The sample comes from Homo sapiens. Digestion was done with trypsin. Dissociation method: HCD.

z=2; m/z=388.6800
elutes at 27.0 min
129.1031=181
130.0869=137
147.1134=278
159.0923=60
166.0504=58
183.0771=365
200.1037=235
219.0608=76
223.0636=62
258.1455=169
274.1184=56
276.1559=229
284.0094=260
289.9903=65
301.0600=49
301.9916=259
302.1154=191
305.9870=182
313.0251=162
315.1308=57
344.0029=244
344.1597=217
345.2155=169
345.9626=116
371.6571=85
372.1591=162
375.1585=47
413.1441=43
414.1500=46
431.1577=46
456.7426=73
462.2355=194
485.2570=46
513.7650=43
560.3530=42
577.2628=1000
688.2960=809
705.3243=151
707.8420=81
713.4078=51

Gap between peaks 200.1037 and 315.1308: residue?
The gap equals 115.0271 and corresponds to aspartate (D), which has a residue mass of 115.0269.

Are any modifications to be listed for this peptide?
None to report.

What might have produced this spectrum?
AQDWEK (high, 90%)

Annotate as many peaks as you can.
577.26: y(4); 688.30: y(5)-NH3; 183.08: b(2)-NH3; 147.11: y(1); 200.10: b(2); 276.16: y(2); 344.16: y(5)-H2O 2+; 462.24: y(3); 302.12: int(DW); 129.10: y(1)-H2O; 258.15: y(2)-H2O; 705.32: y(5); 130.09: y(1)-NH3; 159.09: imm(W); 315.13: b(3); 274.12: int(DW-CO); 431.16: int(DWE); 413.14: int(DWE-H2O)

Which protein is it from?
Calreticulin-3 (CALR3, Q96L12), residues 225 to 230.

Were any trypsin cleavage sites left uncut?
Missed cleavages: none.

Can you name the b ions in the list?
b2 and b3.

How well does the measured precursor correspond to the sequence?
Referenced to the computed m/z of 388.6823, the error is -5.9 ppm.